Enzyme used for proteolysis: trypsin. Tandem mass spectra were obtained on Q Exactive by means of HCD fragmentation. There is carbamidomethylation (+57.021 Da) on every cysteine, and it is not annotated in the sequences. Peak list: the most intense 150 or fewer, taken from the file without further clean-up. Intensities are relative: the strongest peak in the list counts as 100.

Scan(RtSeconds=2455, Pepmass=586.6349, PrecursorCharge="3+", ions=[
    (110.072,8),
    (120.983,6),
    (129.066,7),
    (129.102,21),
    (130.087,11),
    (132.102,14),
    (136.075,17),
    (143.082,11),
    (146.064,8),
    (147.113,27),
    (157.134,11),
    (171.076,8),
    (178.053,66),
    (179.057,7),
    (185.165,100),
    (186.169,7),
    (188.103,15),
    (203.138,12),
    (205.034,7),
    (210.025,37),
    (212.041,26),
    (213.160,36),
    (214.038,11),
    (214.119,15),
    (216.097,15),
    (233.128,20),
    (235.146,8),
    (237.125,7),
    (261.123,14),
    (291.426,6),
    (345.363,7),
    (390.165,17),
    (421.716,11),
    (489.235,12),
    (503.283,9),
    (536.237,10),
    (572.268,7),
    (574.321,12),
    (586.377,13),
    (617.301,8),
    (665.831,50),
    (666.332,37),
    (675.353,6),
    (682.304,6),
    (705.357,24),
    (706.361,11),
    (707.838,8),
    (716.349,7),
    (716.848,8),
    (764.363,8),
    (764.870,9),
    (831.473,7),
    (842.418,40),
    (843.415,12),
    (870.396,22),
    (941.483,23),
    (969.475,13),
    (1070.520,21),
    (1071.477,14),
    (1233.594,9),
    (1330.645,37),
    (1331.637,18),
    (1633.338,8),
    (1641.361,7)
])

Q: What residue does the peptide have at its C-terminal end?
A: The residue is lysine (K).

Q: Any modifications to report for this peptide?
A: No reportable modification.

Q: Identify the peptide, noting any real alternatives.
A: IVNTPYEVHMAENIK
Probability correct: 0.99

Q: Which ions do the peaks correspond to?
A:
ion	m/z
a2	185.165
y11^2+	665.831
y7	842.418
y11^2+ isotope	666.332
y11	1330.645
b2	213.160
y1	147.113
y6	705.357
y8	941.483
y9	1070.520
y1-18	129.102
int. PY-28	233.128
y11 isotope	1331.637
imm Y	136.075
int. PYE	390.165
int. VN	214.119
int. NT-28	188.103
int. NT	216.097
int. PY	261.123
int. PYEV	489.235
y7 isotope	843.415
y5	574.321
y6 isotope	706.361
y7^2+	421.716
y1-17	130.087
y4	503.283
y10	1233.594
y13-17^2+	764.870
y13-18^2+	764.363
y12^2+ isotope	716.848
imm H	110.072
y10^2+	617.301
y12-17^2+	707.838
a2 isotope	186.169
y12^2+	716.349